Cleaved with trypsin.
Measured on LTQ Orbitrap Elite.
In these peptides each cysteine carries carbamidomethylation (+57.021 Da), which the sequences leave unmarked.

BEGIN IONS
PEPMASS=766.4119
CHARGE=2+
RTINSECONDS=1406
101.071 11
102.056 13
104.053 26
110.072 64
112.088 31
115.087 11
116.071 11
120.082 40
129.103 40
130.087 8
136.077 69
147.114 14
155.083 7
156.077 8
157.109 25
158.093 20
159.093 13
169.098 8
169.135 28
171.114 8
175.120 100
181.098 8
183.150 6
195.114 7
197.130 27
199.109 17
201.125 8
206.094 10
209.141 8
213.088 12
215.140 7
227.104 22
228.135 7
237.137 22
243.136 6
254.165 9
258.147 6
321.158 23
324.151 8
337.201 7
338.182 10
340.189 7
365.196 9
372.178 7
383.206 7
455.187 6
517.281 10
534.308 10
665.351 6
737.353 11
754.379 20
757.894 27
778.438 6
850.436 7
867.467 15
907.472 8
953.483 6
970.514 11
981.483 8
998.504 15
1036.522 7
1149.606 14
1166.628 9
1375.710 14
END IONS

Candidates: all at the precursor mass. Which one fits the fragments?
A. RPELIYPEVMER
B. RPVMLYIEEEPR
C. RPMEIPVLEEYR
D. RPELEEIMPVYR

Answer: D
Matched b and y ions stand at 6 for A, 3 for B, 4 for C and 14 for D.

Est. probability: 99%
Interpreted peaks:
m/z 102.056: imm(E)
m/z 104.053: imm(M)
m/z 112.088: imm(R-NH3)
m/z 136.077: imm(Y)
m/z 157.109: y1-H2O
m/z 158.093: y1-NH3
m/z 169.135: int. PV-CO
m/z 175.120: y1
m/z 197.130: int. PV
m/z 199.109: int. PE-CO
m/z 215.140: int. EL-CO
m/z 227.104: int. PE
m/z 237.137: b2-NH3
m/z 243.136: int. EL
m/z 254.165: b2
m/z 321.158: y2-NH3
m/z 338.182: y2
m/z 340.189: int. PEL
m/z 365.196: b3-H2O
m/z 372.178: int. ELE
m/z 383.206: b3
m/z 517.281: y4-NH3
m/z 534.308: y4
m/z 665.351: y5
m/z 737.353: b6-NH3
m/z 754.379: b6
m/z 757.894: p-NH3++
m/z 778.438: y6
m/z 850.436: b7-NH3
m/z 867.467: b7
m/z 907.472: y7
m/z 970.514: a8
m/z 981.483: b8-NH3
m/z 998.504: b8
m/z 1036.522: y8
m/z 1149.606: y9
m/z 1375.710: y11